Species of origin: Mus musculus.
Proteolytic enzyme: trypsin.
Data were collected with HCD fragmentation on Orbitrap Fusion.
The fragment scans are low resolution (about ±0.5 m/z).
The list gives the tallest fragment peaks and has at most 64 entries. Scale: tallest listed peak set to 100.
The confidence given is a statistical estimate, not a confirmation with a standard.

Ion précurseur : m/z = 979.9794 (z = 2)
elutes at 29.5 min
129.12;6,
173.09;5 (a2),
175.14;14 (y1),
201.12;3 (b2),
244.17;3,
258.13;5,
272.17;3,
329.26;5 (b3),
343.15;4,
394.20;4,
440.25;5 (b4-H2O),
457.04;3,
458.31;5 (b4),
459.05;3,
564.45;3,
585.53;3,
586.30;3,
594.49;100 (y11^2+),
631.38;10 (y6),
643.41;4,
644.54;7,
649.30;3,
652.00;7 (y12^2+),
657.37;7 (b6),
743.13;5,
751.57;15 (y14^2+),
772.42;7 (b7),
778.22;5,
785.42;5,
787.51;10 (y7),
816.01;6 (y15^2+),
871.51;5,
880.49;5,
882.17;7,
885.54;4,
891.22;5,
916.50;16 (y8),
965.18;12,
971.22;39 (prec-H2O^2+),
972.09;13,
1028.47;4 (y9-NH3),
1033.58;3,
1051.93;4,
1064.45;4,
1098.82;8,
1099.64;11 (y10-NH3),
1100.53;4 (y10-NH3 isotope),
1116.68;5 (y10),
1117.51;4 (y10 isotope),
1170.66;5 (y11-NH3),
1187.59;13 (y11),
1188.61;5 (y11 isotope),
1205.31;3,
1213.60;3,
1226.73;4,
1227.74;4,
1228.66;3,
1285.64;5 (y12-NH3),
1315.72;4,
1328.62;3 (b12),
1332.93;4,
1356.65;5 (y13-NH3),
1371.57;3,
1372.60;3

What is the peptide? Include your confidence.
SLQEQADAAEERAGSLQR - high